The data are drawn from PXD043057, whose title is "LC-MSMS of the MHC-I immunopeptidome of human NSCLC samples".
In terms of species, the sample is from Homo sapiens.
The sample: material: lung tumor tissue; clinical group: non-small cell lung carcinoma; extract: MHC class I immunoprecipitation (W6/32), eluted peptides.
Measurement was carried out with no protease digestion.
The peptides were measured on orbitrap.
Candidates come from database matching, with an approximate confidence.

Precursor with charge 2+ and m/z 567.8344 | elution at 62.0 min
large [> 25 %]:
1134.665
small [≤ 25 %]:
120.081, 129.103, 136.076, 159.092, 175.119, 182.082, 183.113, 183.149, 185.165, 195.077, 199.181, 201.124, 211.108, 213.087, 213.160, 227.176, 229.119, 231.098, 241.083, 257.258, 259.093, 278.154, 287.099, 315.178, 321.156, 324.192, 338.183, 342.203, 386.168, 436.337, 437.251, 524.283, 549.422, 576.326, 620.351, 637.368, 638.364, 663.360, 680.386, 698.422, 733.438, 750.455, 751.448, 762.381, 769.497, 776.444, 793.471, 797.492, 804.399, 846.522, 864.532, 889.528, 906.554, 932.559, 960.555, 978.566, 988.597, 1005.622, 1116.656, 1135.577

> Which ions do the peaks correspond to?
ion	m/z
y1 +R	175.119
y2 +Y	338.183
y3 +V	437.251
y5 +SR	680.386
y6 +I	793.471
y7 +L	906.554
y8 +V	1005.622
b2 +EV	229.119
b3 +L	342.203
b6 +ISR	698.422
b7 +V	797.492
b8 +Y	960.555
y2-NH3	321.156
y4-NH3	576.326
y5-NH3	663.360
y6-NH3	776.444
y7-NH3	889.528
y8-NH3	988.597
b2-H2O	211.108
b3-H2O	324.192
a2	201.124
a7	769.497
a8	932.559
prec	1134.665
internal-VL-CO	185.165
internal-LI-CO	199.181
internal-VL	213.160
internal-LI	227.176
imm Y	136.076

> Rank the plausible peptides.
EVLISRVYR
Match confidence: 0.99
Other candidates: n/a

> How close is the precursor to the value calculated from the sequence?
The theoretical m/z is 567.8351, which gives an error of -1.3 ppm.

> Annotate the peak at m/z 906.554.
At m/z 906.554 the ion is y7, which denotes the last 7 residues (LISRVYR), charge 1+.

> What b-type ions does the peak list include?
b2, b3, b6, b7 and b8.